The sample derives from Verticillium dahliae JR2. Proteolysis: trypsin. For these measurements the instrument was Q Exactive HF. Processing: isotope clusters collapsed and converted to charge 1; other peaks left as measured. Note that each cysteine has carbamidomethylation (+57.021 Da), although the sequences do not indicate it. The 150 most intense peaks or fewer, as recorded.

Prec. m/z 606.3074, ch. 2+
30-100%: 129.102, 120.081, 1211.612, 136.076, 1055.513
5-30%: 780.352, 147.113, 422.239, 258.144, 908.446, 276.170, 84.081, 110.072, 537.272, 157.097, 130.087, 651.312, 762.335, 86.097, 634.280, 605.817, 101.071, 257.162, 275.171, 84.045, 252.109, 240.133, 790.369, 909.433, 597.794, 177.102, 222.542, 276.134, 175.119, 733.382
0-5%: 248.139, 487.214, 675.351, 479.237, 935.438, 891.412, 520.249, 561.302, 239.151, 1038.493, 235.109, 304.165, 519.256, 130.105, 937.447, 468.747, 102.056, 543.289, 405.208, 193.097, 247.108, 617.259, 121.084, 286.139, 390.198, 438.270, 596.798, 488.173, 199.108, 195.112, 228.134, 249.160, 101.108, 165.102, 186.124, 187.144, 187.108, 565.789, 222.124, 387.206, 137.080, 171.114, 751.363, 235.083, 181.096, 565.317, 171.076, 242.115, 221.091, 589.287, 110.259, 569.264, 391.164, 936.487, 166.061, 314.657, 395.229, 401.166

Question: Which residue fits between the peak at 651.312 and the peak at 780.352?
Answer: The peaks are 129.040 apart, matching glutamate (E) with residue mass 129.043.

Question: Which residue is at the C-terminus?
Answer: K (lysine).

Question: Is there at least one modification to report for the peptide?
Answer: Yes. The peptide carries the following: deamidation on N7.

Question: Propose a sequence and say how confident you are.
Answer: GVFKENN[Deamidated]FQK, 98%

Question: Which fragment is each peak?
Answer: 84.045 [imm(E-H2O)], 84.081 [imm(K-NH3)], 101.071 [imm(Q)], 101.108 [imm(K)], 102.056 [imm(E)], 120.081 [imm(F)], 121.084 [imm(F) iso1], 129.102 [a2], 130.087 [y1-NH3], 130.105 [a2 iso1], 147.113 [y1], 157.097 [b2], 248.139 [internal FQ-CO], 257.162 [y2-H2O], 258.144 [y2-NH3], 275.171 [y2], 276.134 [internal FQ], 276.170 [a3], 304.165 [b3], 391.164 [internal N[Deamidated]FQ], 405.208 [y3-NH3], 422.239 [y3], 487.214 [internal KENN[Deamidated]], 519.256 [y8-H2O++], 537.272 [y4], 543.289 [b5-H2O], 561.302 [b5], 597.794 [p-NH3++], 634.280 [y5-NH3], 651.312 [y5], 675.351 [b6], 762.335 [y6-H2O], 780.352 [y6], 790.369 [b7], 891.412 [y7-NH3], 908.446 [y7], 937.447 [b8], 1038.493 [y8-NH3], 1055.513 [y8], 1211.612 [p]

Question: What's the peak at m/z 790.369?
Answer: That peak, m/z 790.369, is b7: the first 7 residues (GVFKENN), charge 1+.

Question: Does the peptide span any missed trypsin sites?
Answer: After K4; 1 in total.

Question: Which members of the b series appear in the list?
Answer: b2, b3, b5, b6, b7 and b8.